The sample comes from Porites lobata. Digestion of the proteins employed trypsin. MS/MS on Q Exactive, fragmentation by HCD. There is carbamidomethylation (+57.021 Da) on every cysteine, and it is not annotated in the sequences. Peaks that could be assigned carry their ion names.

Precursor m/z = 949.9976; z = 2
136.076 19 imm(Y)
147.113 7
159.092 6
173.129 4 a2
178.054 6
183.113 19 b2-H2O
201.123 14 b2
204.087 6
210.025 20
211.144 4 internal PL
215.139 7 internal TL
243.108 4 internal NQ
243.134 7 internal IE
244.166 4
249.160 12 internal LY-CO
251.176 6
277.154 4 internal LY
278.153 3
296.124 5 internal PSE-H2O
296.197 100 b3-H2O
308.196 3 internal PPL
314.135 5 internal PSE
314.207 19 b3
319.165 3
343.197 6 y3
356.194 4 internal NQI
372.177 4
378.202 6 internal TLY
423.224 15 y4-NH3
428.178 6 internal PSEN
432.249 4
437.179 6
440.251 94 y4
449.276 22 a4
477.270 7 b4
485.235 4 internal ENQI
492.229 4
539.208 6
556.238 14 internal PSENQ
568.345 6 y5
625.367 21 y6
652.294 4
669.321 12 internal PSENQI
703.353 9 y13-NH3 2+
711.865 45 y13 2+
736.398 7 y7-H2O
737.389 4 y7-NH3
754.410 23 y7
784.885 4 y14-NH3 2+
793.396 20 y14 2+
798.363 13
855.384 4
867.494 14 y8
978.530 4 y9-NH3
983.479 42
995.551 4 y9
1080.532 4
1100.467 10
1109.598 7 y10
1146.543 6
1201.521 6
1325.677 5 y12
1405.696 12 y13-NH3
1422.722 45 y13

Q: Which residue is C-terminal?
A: Asparagine, N.

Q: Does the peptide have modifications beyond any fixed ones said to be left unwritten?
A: No, nothing to report.

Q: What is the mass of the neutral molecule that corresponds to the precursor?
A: 1897.981 Da. Working: subtract the proton mass 1.00728 from the m/z, then multiply by 2.

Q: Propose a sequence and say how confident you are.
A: VTLYPSENQIEGKPPLN (99%)

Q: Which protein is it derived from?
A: Glycine--tRNA ligase (PLOB_00013462, A0ABN8R6M3), residues 383 to 399.

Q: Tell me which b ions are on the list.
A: b2, b3 and b4.